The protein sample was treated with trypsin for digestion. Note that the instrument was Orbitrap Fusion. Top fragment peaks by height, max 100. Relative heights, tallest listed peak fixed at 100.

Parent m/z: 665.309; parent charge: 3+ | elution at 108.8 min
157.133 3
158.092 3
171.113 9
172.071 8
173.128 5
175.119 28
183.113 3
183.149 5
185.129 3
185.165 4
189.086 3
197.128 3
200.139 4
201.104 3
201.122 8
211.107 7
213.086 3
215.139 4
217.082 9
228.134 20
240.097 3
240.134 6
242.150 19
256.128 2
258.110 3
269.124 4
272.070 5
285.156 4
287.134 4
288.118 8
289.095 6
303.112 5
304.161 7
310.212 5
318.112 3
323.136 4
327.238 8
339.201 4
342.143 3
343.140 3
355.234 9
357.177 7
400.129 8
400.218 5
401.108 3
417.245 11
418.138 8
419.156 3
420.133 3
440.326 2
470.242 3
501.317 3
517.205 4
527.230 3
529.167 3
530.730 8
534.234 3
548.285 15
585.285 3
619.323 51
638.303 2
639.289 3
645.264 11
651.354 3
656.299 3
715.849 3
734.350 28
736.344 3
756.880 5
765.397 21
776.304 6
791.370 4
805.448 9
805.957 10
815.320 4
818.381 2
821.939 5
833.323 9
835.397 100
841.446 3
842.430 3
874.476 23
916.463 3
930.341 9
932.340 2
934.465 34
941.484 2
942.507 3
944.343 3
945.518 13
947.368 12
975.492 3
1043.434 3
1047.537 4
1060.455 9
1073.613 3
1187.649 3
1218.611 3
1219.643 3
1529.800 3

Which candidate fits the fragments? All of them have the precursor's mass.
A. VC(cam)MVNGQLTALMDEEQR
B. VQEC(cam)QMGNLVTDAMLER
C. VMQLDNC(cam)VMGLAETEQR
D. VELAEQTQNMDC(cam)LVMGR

B

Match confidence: 99%
Peak identities: 158.092 y1-NH3 | 172.071 int(GN) | 173.128 int(VT-CO) | 175.119 y1 | 183.113 int(VT-H2O) | 189.086 int(TD-CO) | 200.139 a2 | 201.122 int(VT) | 211.107 b2-NH3 | 217.082 int(TD) | 228.134 b2 | 240.097 int(QE-H2O) | 258.110 int(QE) | 285.156 int(GNL) | 287.134 y2-NH3 | 288.118 int(TDA) | 289.095 int(C(cam)Q) | 303.112 int(MGN) | 304.161 y2 | 318.112 int(DAM) | 357.177 b3 | 400.129 int(QEC(cam)-H2O) | 400.218 y3-NH3 | 417.245 y3 | 418.138 int(QEC(cam)) | 419.156 int(TDAM) | 420.133 int(C(cam)QM) | 517.205 b4 | 548.285 y4 | 619.323 y5 | 645.264 b5 | 734.350 y6 | 776.304 b6 | 815.320 b7-H2O | 833.323 b7 | 835.397 y7 | 916.463 y8-H2O | 930.341 b8-NH3 | 934.465 y8 | 947.368 b8 | 1043.434 b9-NH3 | 1060.455 b9 | 1218.611 y11